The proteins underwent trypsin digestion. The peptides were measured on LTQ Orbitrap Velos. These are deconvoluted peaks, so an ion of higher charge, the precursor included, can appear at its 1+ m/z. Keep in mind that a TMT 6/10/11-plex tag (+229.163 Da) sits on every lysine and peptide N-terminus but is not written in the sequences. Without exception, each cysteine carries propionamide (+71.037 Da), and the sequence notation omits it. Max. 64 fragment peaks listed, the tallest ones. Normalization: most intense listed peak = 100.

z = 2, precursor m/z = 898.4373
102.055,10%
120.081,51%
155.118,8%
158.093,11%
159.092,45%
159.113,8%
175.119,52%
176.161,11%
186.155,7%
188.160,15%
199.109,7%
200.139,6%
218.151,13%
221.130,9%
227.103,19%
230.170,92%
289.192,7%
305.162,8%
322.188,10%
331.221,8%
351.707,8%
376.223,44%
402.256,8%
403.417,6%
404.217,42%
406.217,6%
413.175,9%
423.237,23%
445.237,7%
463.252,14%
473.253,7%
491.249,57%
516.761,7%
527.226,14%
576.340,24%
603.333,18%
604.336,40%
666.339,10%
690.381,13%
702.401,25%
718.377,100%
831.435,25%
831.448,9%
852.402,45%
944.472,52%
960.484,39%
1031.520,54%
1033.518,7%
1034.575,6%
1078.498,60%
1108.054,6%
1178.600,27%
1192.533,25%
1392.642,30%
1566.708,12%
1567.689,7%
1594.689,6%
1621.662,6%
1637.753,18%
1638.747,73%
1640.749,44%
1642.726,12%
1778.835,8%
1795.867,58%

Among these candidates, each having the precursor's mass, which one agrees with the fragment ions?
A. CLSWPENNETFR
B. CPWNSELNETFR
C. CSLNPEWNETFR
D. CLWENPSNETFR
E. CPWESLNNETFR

CSLNPEWNETFR, listed as C.

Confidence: very strong, 99%
Peak assignments: y1 at 175.119, y2 at 322.188, y3 at 423.237, y6 at 852.402, y8 at 1078.498, y9 at 1192.533, b1 at 404.217, b2 at 491.249, b3 at 604.336, b4 at 718.377, b6 at 944.472, y1-NH3 at 158.093, y2-NH3 at 305.162, a1 at 376.223, a2 at 463.252, a3 at 576.340, a4 at 690.381, precursor at 1795.867, int(PE-CO) at 199.109, int(PE) at 227.103, int(NPEW) at 527.226, immonium E at 102.055, immonium F at 120.081, immonium W at 159.092, intact tag at 230.170